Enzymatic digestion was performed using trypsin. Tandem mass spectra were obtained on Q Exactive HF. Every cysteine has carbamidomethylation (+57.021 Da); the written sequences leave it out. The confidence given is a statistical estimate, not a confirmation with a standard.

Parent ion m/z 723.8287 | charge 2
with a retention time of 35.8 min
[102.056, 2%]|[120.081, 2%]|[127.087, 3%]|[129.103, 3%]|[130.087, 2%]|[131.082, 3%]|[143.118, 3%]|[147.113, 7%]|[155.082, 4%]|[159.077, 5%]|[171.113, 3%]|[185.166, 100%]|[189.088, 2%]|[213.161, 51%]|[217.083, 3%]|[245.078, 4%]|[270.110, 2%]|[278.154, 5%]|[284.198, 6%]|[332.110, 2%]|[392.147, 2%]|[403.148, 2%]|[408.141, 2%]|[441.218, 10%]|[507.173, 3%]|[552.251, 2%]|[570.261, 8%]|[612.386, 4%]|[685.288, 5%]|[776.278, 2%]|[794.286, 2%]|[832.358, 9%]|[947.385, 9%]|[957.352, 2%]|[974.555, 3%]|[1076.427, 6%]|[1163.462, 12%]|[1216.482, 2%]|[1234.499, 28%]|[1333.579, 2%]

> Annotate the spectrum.
102.056 (immonium E), 120.081 (immonium F), 129.103 (y1-H2O), 130.087 (y1-NH3), 131.082 (internal-AS-CO), 143.118 (internal-VA-CO), 147.113 (y1), 159.077 (internal-AS), 171.113 (internal-VA), 185.166 (a2), 189.088 (internal-SE-CO), 213.161 (b2), 217.083 (internal-SE), 245.078 (internal-EN(+0.98)), 278.154 (y2), 284.198 (b3), 332.110 (internal-SEN(+0.98)), 392.147 (internal-EN(+0.98)F), 403.148 (internal-ASEN(+0.98)), 408.141 (internal-DEY), 441.218 (y3), 507.173 (internal-EN(+0.98)FD), 552.251 (y4-H2O), 570.261 (y4), 685.288 (y5), 832.358 (y6), 947.385 (y7), 1076.427 (y8), 1163.462 (y9), 1216.482 (y10-H2O), 1234.499 (y10), 1333.579 (y11)

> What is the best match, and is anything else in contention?
1. LVASEN(+0.98)FDEYMK 99%